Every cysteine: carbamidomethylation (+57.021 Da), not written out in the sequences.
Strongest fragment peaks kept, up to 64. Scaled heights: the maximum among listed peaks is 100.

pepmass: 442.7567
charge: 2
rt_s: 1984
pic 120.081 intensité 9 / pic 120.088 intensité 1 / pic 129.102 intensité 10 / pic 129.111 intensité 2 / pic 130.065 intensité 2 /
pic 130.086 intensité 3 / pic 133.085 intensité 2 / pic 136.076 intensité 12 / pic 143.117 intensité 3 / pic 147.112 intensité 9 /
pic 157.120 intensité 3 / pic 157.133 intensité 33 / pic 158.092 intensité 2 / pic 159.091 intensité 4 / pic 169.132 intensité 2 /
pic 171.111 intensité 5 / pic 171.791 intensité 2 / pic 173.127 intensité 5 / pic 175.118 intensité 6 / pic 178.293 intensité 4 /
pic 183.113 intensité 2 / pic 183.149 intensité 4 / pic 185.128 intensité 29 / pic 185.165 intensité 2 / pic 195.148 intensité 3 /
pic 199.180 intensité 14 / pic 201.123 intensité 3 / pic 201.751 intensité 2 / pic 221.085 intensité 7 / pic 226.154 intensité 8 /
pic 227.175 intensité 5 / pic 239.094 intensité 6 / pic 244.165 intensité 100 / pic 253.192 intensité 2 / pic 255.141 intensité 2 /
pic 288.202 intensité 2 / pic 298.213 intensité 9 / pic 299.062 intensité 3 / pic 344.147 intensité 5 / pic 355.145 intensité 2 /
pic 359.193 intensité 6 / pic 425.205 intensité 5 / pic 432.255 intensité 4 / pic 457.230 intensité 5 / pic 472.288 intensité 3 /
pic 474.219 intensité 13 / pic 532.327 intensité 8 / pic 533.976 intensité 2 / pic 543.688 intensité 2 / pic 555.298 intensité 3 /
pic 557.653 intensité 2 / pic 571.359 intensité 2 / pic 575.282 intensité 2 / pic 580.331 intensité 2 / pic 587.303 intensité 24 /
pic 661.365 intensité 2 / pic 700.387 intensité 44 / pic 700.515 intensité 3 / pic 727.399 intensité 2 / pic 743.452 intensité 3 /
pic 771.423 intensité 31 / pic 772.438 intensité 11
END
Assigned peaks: 147.112 is y1 +K, 244.165 is y2 +P, 359.193 is y3 +D, 474.219 is y4 +D, 587.303 is y5 +I, 700.387 is y6 +L, 771.423 is y7 +A, 185.128 is b2 +LA, 298.213 is b3 +L, 129.102 is y1-H2O, 130.086 is y1-NH3, 226.154 is y2-H2O, 157.133 is a2, 199.180 is internal-LI-CO, 227.175 is internal-LI, 344.147 is internal-IDD, 457.230 is internal-LIDD
Proposed peptides:
1. LALIDDPK, 0.99
Modified residues: none
Formula: C40H69N9O13
Precursor mass error: -3.0 ppm
Explained intensity: 69%
Bonds covered: 7 of 7
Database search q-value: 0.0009
Residues the ladder does not order: none

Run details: The protease here was trypsin. Acquired on LTQ Orbitrap Elite with HCD.